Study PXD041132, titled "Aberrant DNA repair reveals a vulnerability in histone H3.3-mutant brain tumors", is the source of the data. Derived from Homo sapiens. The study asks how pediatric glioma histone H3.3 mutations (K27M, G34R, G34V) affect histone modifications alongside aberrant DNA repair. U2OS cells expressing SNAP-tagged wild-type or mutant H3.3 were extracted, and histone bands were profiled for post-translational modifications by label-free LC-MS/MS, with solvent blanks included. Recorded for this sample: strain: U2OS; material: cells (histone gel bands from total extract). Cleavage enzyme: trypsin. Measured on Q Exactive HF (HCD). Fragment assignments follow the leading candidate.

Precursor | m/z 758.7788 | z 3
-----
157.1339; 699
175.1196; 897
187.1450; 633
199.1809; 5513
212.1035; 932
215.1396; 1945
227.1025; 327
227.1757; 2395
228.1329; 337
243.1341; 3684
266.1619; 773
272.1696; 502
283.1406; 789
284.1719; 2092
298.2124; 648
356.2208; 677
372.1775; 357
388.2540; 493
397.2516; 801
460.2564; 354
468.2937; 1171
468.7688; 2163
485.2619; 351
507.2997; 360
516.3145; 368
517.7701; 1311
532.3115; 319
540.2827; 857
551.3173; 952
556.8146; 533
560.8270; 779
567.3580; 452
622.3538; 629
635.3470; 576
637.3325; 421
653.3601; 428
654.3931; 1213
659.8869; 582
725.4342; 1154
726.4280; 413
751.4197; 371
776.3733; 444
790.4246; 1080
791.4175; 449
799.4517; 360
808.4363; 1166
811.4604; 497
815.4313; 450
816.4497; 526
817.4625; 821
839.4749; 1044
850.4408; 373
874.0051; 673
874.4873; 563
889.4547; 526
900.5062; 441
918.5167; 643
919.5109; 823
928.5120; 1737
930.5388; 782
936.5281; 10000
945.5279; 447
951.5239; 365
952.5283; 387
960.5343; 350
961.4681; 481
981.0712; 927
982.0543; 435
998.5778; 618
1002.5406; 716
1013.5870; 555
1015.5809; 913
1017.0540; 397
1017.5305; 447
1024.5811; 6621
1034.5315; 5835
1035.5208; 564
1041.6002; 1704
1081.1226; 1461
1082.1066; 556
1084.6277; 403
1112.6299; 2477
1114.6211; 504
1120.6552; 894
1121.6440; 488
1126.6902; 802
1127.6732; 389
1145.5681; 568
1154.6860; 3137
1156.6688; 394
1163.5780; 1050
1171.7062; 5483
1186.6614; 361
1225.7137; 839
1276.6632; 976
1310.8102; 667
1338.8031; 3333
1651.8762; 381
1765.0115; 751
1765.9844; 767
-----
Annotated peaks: internal-TI-28 at 187.1450 | a2 at 199.1809 | internal-PN at 212.1035 | internal-TI at 215.1396 | b2 at 227.1757 | internal-EL at 243.1341 | y2-18 at 266.1619 | internal-PNA at 283.1406 | y2 at 284.1719 | internal-LK(prop) at 298.2124 | internal-ELL at 356.2208 | y3 at 397.2516 | y9-17^2 at 460.2564 | y4 at 468.2937 | y9^2 at 468.7688 | internal-PNASVA at 540.2827 | y10^2 at 560.8270 | y5 at 567.3580 | y6 at 654.3931 | y7 at 725.4342 | y8 at 839.4749 | y15^2 at 874.0051 | y9-18 at 918.5167 | y9-17 at 919.5109 | b8 at 928.5120 | y16^2 at 930.5388 | y9 at 936.5281 | y17^2 at 981.0712 | y18-18^2 at 1015.5809 | y18^2 at 1024.5811 | b9 at 1041.6002 | y19^2 at 1081.1226 | y10 at 1120.6552 | a10 at 1126.6902 | b10 at 1154.6860 | a11 at 1310.8102 | b11 at 1338.8031
Leading candidate: ILSTIDRELLK(prop)PNASVALHK
Confidence: high
Mods: propionylation on K11
Elemental formula: C102H176N28O30
Precursor mass error: +1.7 ppm
Explained intensity: 58%
Bond coverage: 16 of 19
Protein match: 26S proteasome regulatory subunit 6B (PSMC4, P43686)
Location: 115-134
Taxon: Homo sapiens
Observed mass: 2273.315 Da
Stretches of unproven order: D6-E8, H19-K20